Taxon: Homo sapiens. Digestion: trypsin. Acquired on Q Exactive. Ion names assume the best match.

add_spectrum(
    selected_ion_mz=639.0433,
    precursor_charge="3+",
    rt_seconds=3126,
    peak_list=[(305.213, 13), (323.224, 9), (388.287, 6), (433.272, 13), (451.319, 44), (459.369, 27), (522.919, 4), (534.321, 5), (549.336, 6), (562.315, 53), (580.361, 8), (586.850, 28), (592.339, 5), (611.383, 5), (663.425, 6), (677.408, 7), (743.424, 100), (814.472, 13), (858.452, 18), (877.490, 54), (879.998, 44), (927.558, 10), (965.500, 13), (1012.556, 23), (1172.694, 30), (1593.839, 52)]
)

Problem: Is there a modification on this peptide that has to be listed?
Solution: Yes (a TMTpro tag on the N-terminus and a TMTpro tag on K10).

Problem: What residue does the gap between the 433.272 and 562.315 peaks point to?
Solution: Between the peaks lies a gap of 129.043, matching glutamate (E), for which the residue mass is 129.043.

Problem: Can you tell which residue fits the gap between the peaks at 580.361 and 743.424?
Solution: The distance between the peaks is 163.063, which fits the residue mass of tyrosine (Y), 163.063.

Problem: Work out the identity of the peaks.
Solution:
* 451.319 = y1 +K(tmtpro)
* 580.361 = y2 +E
* 743.424 = y3 +Y
* 858.452 = y4 +D
* 677.408 = y8²⁺
* 433.272 = b1 +(tmtpro)-Q
* 562.315 = b2 +E
* 1172.694 = b7
* 586.850 = b7²⁺
* 814.472 = b4-NH3
* 927.558 = b5-NH3
* 534.321 = a2
* 305.213 = cleaved tag

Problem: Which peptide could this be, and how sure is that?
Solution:
* (tmtpro)-QEIRLIDYEK(tmtpro) (0.99)